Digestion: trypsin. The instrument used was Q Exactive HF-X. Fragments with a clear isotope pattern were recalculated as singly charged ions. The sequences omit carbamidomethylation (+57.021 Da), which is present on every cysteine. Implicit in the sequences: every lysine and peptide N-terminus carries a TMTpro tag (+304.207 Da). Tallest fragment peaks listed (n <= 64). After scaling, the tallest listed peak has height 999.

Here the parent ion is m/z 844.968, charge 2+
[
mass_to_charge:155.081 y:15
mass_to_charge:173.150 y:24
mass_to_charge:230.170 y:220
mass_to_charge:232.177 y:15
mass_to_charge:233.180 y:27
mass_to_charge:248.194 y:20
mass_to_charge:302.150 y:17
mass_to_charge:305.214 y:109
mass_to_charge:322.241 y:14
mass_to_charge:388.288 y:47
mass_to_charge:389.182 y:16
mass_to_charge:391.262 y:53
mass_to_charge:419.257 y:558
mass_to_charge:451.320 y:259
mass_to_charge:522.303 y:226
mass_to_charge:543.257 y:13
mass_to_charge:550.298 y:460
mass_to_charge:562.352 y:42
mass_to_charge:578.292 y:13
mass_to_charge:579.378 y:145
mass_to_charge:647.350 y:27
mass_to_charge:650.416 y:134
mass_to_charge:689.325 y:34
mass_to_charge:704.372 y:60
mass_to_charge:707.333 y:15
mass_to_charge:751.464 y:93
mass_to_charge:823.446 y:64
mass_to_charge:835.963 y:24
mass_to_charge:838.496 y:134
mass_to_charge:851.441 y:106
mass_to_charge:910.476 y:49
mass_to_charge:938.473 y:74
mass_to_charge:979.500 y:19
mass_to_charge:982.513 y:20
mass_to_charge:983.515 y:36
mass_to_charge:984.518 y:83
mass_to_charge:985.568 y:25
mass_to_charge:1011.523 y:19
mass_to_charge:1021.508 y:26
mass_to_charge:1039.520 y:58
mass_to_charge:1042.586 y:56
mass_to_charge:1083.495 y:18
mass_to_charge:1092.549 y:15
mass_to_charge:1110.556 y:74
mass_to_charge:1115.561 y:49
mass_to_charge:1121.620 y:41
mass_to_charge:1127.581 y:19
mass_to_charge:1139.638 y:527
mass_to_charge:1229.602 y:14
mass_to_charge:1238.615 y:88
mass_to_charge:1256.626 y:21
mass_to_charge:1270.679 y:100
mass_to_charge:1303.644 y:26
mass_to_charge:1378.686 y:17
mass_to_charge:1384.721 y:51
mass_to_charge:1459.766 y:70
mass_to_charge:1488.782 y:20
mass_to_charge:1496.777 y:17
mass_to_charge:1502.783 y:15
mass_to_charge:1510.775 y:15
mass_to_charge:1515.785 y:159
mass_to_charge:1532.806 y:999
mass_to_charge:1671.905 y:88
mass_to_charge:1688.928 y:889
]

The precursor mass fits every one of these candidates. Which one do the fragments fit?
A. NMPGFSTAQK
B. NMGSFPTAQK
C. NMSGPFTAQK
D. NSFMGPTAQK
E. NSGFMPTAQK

A fits best. Matched b and y ions per candidate: 18 for A, 12 for B, 12 for C, 10 for D and 10 for E.

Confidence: 99%
Assignments: y1 451.320, y2 579.378, y3 650.416, y4 751.464, y5 838.496, y6 985.568, y7 1042.586, y8 1139.638, y9 1270.679, b1 419.257, b2 550.298, b3 647.350, b4 704.372, b5 851.441, b6 938.473, b7 1039.520, b8 1110.556, b9 1238.615, y2-NH3 562.352, y8-H2O 1121.620, b7-H2O 1021.508, b8-H2O 1092.549, a1 391.262, a2 522.303, a5 823.446, a6 910.476, a7 1011.523, parent-H2O++ 835.963, parent 1688.928, int. PG 155.081, int. PGF 302.150, int. PGFS 389.182, tag ion 305.214